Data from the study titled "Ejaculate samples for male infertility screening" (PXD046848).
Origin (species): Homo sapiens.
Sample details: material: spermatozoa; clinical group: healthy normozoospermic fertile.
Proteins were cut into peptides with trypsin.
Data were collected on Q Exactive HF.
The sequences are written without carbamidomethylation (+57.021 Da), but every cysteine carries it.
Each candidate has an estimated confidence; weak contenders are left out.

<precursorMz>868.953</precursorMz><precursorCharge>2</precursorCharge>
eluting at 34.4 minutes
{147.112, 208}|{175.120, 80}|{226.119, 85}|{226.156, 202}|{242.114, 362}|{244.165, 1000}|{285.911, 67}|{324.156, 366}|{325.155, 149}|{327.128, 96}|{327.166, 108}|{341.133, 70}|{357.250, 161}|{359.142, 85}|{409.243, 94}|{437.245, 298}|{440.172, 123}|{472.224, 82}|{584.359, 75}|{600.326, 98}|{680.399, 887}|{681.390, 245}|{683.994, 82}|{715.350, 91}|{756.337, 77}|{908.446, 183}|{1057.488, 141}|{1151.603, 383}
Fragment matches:
147.112	y1
226.156	y2-H2O
242.114	b2
244.165	y2
324.156	int(PPE)
325.155	b3-H2O
357.250	y3
440.172	b4-H2O
472.224	int(PTCI)
680.399	y6
1057.488	b9
1151.603	y10
ID: [Acetyl]-AQTDKPTCIPPELPK [90%]
Modifications: acetylation on the N-terminus
Monoisotopic mass: 1735.8815 Da
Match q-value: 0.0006